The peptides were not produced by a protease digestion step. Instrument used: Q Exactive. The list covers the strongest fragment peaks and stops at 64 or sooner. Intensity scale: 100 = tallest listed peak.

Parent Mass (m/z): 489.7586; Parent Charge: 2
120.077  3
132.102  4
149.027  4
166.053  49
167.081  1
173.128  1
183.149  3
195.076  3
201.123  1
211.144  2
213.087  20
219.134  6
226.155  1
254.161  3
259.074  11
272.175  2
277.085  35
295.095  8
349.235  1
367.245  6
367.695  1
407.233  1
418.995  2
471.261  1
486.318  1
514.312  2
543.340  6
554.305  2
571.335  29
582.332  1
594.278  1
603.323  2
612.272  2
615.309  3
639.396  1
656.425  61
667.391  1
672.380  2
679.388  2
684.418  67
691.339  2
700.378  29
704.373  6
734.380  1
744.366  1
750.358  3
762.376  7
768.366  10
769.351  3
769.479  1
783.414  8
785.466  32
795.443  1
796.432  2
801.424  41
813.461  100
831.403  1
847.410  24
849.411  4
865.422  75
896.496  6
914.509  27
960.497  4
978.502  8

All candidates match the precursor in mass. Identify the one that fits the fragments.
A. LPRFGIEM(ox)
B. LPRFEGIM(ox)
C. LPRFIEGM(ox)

A.

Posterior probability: 0.99
Peak assignments:
y1 166.05
a2 183.15
b2 211.14
internal PR 254.16
y2-H2O 277.09
y2 295.10
b3-H2O 349.24
b3 367.25
b7^2 407.23
a4 486.32
b4 514.31
a5 543.34
b5-NH3 554.31
b5 571.34
y5 612.27
a6 656.43
b6-NH3 667.39
b6 684.42
internal PRFGIE 700.38
y6-CH4SO 704.37
y6-H2O 750.36
y6 768.37
a7 785.47
b7-H2O 795.44
b7-NH3 796.43
y7-CH4SO 801.42
b7 813.46
y7-H2O 847.41
y7 865.42
parent 978.50